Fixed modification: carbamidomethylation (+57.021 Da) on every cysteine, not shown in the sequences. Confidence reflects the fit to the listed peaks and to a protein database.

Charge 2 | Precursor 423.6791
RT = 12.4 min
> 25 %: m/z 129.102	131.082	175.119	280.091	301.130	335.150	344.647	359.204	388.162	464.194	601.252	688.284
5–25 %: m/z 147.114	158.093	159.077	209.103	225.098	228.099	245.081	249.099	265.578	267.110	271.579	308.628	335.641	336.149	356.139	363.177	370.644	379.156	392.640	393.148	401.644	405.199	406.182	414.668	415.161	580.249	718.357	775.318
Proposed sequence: ASSHECR (0.99)
Mods: only the fixed ones | Chemical formula: C31H51N13O13S | Matched intensity: 64% | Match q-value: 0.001 | Protein match: Vitellogenin domain-containing protein (apobb.1, A0A8C4GX89) | Protein positions: 1835-1841 | Observed mass: 845.344 Da | Residues whose order the peaks leave open: none
Ion assignments: 301.13 = y4^2+ | 344.65 = y5^2+ | 175.12 = y1 | 388.16 = y6^2+ | 688.28 = y5 | 464.19 = y3 | 601.25 = y4 | 131.08 = a2 | 335.15 = y2 | 249.10 = internal HE-H2O | 335.64 = y5-H2O^2+ | 159.08 = b2 | 775.32 = y6 | 379.16 = y6-H2O^2+ | 225.10 = internal SH | 158.09 = y1-NH3 | 267.11 = internal HE | 228.10 = b3-H2O

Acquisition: In terms of species, the sample is from Dicentrarchus labrax. Recorded for this sample: material: blood serum. The digesting enzyme was trypsin. Acquisition was done on Orbitrap Exploris 480.